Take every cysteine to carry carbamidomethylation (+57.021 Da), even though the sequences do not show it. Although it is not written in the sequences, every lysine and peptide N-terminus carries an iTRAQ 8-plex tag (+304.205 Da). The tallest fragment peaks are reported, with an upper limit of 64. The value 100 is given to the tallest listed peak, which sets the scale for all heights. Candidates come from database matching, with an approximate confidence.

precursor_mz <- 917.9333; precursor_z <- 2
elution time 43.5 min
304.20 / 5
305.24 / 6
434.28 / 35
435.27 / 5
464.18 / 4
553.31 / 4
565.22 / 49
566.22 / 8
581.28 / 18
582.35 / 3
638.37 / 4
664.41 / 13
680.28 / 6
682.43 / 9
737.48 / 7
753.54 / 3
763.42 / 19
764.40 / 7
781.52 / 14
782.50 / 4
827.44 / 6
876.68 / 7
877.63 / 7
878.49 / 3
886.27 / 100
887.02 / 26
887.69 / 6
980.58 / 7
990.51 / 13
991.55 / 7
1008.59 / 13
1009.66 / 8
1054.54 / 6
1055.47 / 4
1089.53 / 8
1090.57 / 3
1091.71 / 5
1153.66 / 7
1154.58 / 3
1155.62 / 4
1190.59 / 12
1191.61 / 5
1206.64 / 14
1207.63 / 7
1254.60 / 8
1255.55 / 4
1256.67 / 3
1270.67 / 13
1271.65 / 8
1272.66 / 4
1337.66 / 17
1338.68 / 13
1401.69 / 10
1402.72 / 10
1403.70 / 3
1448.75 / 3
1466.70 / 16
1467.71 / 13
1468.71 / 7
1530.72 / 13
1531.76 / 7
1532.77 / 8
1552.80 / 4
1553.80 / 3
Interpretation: EFTVNIM(ox)DTCER, probability 99%
Formula: C69[13C]7H123N20[15N]O27S2
Theoretical neutral mass: 1833.8544 Da
Mass error: -1.3 ppm
Bond coverage: 9 of 11
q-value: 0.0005
Neutral mass: 1833.852 Da
Residues the ladder does not order: N5-I6, E11-R12
Ions assigned:
y2+: 304.20
b1+: 434.28
b1+ 13C: 435.27
y3+: 464.18
a2+: 553.31
y4+: 565.22
y4+ 13C: 566.22
b2+: 581.28
b2+ 13C: 582.35
b3-H2O+: 664.41
y5+: 680.28
b3+: 682.43
a4+: 753.54
b4-H2O+: 763.42
b4+: 781.52
b4+ 13C: 782.50
y6+: 827.44
b5-H2O+: 877.63
a6+: 980.58
b6-H2O+: 990.51
b6+: 1008.59
b6+ 13C: 1009.66
y8+: 1054.54
y8+ 13C: 1055.47
y9+: 1153.66
y9+ 13C: 1154.58
b7+: 1155.62
y10+: 1254.60
y10+ 13C: 1255.55
b8+: 1270.67
b8+ 13C: 1271.65
y11+: 1401.69
y11+ 13C: 1402.72
b10+: 1531.76
b10+ 13C: 1532.77

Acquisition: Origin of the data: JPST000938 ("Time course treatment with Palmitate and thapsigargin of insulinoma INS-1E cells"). Species sampled: Rattus rattus. Conditions of this sample: material: INS-1E insulinoma cells; strain: INS-1E. Digestion: trypsin. The spectra come from LTQ Orbitrap Velos, and fragmentation was by CID. Low-resolution MS/MS; allow 0.5 m/z on fragment masses.